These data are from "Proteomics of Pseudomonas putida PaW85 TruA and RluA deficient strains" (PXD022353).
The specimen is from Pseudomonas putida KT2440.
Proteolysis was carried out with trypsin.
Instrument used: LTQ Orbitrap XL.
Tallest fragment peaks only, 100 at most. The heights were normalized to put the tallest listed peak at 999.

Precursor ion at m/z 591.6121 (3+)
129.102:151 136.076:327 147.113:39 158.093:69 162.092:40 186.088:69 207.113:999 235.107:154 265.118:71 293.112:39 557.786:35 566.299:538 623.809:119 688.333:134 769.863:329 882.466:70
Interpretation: SFYEDPSRPYGVNNK
Probability correct: 90%
Chemical formula: C79H113N21O26
Precursor mass error: -1.2 ppm
Bonds covered: 5 of 14
Protein: Ubiquinol--cytochrome c reductase, cytochrome c1 (petC, Q88N93)
Precursor neutral mass: 1771.814 Da
Residues whose order the peaks leave open: S1-F2, P6-N14
Fragment ions:
a2	207.113
y10++	566.299
y13++	769.863
Y immonium	136.076
b2	235.107
y1-H2O	129.102
y12++	688.333
y11++	623.809
internal-YE-CO	265.118
internal-YE	293.112
y1	147.113
y10-NH3++	557.786